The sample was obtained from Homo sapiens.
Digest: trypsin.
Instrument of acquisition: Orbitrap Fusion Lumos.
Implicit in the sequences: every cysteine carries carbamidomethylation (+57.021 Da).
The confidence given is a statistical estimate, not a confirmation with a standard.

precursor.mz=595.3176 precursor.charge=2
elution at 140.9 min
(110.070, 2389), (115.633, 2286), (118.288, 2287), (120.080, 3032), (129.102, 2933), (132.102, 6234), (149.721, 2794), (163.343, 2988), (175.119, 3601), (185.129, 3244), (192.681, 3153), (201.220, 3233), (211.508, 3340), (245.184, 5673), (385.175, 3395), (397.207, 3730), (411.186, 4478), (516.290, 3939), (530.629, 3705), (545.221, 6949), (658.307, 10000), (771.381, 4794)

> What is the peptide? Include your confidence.
TDEQALLSSIL - 99%

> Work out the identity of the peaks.
658.31 (b6) | 545.22 (b5) | 132.10 (y1) | 245.18 (y2) | 771.38 (b7)

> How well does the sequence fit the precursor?
m/z calculated: 595.3192. Resulting error: -2.6 ppm.

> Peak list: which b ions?
b5, b6 and b7.

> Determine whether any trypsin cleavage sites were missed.
None present.

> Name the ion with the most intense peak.
The annotation at m/z 658.307 is b6, which stands for the first 6 residues (TDEQAL), charge 1+.